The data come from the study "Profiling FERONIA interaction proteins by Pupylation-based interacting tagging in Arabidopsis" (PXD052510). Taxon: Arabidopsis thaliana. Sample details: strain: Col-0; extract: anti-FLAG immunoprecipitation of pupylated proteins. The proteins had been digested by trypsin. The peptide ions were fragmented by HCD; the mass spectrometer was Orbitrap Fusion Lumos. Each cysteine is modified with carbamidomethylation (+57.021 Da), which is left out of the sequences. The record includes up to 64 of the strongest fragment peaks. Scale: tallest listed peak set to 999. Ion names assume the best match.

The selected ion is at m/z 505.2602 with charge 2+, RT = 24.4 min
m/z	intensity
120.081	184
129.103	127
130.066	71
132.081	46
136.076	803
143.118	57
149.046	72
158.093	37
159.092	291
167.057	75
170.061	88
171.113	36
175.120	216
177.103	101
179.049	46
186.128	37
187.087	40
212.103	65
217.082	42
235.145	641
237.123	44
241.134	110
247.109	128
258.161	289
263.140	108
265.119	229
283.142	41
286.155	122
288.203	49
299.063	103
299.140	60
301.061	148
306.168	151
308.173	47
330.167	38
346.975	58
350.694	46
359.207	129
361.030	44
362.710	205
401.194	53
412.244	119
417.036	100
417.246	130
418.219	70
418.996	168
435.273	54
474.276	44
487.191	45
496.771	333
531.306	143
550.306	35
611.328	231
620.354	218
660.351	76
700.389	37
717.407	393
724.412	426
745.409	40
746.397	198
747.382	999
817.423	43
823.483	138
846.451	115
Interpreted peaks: none
Proposed peptides: no reliable match